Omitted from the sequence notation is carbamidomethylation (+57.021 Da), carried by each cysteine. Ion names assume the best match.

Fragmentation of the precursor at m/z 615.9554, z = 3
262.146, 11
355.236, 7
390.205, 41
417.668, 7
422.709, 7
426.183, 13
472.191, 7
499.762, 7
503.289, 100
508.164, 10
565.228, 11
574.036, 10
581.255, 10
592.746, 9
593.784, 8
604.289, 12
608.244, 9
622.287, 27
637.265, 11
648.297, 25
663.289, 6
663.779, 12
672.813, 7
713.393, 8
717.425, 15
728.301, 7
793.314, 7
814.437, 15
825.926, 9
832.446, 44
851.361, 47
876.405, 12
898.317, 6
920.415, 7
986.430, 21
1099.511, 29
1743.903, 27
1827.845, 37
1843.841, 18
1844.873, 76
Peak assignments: y4 (503.289), b8 (851.361), y7 (832.446), y3 (390.205), b6 (622.287), y6 (717.425), y7-H2O (814.437), b8++ (426.183), b12-NH3++ (663.779), b6-H2O (604.289), y2 (262.146), b10++ (565.228), internal NDYD (508.164), b8-NH3++ (417.668), b12-H2O++ (663.289)
Assignment: DVQHAANDYDTLLQSR
Est. probability: 90%
Modified residues: none
Chemical formula: C77H120N24O29
Theoretical neutral mass: 1844.8653 Da
Explained intensity: 50%
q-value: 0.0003
Neutral mass: 1844.844 Da
Residues whose order the peaks leave open: D1-A6, N7-D8, T11-L12, S15-R16

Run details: Digest: trypsin.